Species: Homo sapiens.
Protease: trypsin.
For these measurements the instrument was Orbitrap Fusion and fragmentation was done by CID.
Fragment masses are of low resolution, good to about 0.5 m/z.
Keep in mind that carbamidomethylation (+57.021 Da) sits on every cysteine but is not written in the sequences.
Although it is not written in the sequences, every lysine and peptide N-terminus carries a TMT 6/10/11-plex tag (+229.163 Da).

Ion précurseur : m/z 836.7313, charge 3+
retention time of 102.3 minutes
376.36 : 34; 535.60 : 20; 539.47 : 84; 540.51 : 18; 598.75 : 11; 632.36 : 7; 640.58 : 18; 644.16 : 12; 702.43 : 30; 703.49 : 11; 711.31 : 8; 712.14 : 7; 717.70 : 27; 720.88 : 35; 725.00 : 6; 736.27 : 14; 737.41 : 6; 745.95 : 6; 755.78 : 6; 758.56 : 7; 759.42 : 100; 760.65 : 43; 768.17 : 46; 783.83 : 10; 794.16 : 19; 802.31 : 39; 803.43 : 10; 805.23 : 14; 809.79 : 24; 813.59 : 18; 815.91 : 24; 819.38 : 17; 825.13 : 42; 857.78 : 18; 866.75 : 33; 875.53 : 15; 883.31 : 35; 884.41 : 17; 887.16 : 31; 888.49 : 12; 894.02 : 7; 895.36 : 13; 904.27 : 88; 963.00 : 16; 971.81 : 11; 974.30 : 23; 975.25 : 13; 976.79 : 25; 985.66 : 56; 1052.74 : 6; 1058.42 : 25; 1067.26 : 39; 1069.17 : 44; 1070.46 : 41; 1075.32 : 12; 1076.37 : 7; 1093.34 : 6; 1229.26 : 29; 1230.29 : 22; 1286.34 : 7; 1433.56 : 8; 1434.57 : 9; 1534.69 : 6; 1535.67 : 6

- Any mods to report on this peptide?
  Affirmative: oxidation on M10.

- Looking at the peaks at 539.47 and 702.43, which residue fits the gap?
  Spacing 162.96 -> tyrosine (Y), residue mass 163.06.

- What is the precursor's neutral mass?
  Computed: 2507.172 Da. Method: (m/z − 1.00728) × 3.

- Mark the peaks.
  376.36 → y(1)
539.47 → y(2)
702.43 → y(3)
759.42 → y(4)
974.30 → y(6)
1075.32 → y(7)
640.58 → y(9)++
813.59 → y(11)++
1069.17 → y(15)++
736.27 → b(5)
883.31 → b(6)
1229.26 → b(8)
1286.34 → b(9)
644.16 → b(9)++
1433.56 → b(10)
717.70 → b(10)++
1534.69 → b(11)
768.17 → b(11)++
875.53 → b(13)++
904.27 → b(14)++
985.66 → b(15)++
1067.26 → b(16)++
711.31 → y(10)-H2O++
758.56 → b(11)-H2O++
802.31 → b(12)-H2O++
887.16 → y(12)++ or y(5)
540.51 → y(2) isotope
703.49 → y(3) isotope
737.41 → b(5) isotope
884.41 → b(6) isotope
975.25 → y(6) isotope
1076.37 → y(7) isotope
1230.29 → b(8) isotope
1434.57 → b(10) isotope
1535.67 → b(11) isotope

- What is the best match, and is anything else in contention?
  AAYSNFWCGM[Oxidation]TSQGYYK, confident, 99%

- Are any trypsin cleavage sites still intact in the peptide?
  No.

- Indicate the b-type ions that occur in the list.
  b5, b6, b8, b9, b10, b11, b13, b14, b15 and b16.

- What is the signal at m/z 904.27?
  Ion: b(14)++. m/z: 904.27. Corresponds to the first 14 residues (AAYSNFWCGMTSQG), charge 2+.